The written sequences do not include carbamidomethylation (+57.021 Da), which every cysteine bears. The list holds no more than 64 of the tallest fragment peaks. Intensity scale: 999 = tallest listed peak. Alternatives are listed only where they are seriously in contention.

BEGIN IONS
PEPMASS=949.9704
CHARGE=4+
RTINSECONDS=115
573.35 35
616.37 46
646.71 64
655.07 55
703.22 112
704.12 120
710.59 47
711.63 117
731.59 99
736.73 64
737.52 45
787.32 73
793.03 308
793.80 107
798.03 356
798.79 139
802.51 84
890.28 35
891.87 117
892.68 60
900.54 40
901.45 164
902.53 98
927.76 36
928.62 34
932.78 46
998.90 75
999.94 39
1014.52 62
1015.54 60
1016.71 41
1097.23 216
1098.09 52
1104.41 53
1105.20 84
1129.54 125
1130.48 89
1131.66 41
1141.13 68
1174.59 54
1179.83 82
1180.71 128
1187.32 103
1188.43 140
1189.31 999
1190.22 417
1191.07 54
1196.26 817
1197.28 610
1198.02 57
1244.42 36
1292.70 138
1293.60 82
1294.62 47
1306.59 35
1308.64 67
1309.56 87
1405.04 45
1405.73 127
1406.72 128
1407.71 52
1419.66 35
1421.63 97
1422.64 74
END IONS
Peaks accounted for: no ion series assigned
Best candidate: no confident match
Observed mass: 3795.852 Da

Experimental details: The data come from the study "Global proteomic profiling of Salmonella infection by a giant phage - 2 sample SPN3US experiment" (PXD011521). enzyme=trypsin. The measurements were made on LTQ Orbitrap Velos. Fragments were measured at unit resolution, so match them within 0.5 m/z.